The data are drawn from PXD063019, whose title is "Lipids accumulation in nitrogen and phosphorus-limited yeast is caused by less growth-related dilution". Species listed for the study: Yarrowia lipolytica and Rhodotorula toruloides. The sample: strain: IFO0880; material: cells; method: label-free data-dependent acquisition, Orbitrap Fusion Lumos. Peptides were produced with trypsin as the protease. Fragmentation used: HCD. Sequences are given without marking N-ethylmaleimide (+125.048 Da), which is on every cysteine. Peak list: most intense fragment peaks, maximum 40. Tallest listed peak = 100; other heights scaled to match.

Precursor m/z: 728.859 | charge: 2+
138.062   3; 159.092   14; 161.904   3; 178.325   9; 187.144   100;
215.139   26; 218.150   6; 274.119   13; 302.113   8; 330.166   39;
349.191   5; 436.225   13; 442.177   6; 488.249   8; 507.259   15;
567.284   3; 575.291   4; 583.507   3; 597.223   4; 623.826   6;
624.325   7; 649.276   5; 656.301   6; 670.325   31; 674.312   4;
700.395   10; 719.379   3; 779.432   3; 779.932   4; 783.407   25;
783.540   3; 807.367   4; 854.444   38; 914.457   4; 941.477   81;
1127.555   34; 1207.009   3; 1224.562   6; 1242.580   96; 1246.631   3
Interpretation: TLDWSAIYASMAK (confidence 99%)
PTMs: none
Chemical formula: C66H101N15O20S
Matched intensity: 85%
Source protein: UDP-glucose 6-dehydrogenase (FGENESH: predicted gene_18.7, A0A061BIQ6)
Neutral mass: 1455.703 Da
Order not fixed by the main ion series: T1-L2, A12-K13
Marked peaks: imm. W 159.092, a2+ 187.144, b2+ 215.139, y2+ 218.150, int. WS 274.119, int. DW 302.113, b3+ 330.166, y3+ 349.191, y4+ 436.225, y5+ 507.259, b6-H2O+ 656.301, y6+ 670.325, b6+ 674.312, y7+ 783.407, y8+ 854.444, y9+ 941.477, y10+ 1127.555, y11-H2O+ 1224.562, y11+ 1242.580